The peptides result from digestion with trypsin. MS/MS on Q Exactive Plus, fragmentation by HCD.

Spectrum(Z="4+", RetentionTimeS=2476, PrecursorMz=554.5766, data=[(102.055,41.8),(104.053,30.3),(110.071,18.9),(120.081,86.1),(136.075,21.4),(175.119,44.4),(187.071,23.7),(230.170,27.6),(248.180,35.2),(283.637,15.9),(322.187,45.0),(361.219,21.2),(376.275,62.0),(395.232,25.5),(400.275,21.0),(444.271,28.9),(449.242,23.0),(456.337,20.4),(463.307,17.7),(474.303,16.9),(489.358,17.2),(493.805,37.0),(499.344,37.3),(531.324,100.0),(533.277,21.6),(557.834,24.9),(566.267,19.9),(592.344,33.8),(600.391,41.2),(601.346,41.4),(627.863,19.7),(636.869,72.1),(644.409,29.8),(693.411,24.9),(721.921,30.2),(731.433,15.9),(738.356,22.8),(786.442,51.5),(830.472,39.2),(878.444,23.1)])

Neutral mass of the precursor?
2214.277 Da, from (m/z − 1.00728) × 4.

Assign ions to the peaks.
175.119: y1 +R | 361.219: y3 +VS | 474.303: y4 +L | 531.324: y5 +G | 644.409: y6 +I | 830.472: y8 +GE | 444.271: b4++ | 493.805: b5++ +V | 557.834: b6++ +Q | 601.346: b7++ +S | 636.869: b8++ +A | 693.411: b9++ +L | 721.921: b10++ +G | 786.442: b11++ +E | 592.344: b7-H2O++ | 627.863: b8-H2O++ | 187.071: internal GE | 102.055: immonium E | 230.170: intact tag

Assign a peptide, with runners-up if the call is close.
(+229.16)-GK(+229.16)DQVQSALGEIGLVSR
Est. probability: 99%

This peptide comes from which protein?
Polyhydroxyalkanoate synthesis regulator phasin (DQK91_09500, A0A6P1ZJK4), residues 63 to 79.

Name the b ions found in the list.
b4, b5, b6, b7, b8, b9, b10 and b11.

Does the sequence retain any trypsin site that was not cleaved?
1 missed: after K2.

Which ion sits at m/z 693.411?
Identity of m/z 693.411: b9++ - the first 9 residues (GKDQVQSAL), charge 2+.